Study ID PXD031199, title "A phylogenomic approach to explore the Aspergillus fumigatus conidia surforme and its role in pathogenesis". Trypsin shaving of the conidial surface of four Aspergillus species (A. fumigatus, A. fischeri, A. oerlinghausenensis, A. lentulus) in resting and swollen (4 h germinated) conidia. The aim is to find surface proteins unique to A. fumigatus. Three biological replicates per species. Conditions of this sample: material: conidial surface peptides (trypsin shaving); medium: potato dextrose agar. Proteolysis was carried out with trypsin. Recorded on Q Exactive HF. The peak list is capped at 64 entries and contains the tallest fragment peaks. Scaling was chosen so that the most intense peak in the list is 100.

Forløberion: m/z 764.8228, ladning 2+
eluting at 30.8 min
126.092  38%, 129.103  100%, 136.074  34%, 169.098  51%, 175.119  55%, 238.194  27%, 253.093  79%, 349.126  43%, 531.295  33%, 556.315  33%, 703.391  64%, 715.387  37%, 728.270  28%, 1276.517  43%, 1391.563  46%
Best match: HDNDNDDFNPAVR [fairly confident]
Modifications: none
Chemical formula: C62H89N21O25
Precursor mass error: -1.8 ppm
Cleavages seen: 5 of 12
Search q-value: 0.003
Precursor neutral mass: 1527.631 Da
Order not shown by the fragments: N3-D7, N9-V12
What each peak is: 175.119 = y1, 556.315 = y5, 703.391 = y6, 1391.563 = y12, 253.093 = b2, 349.126 = b3-H2O, 169.098 = internal PA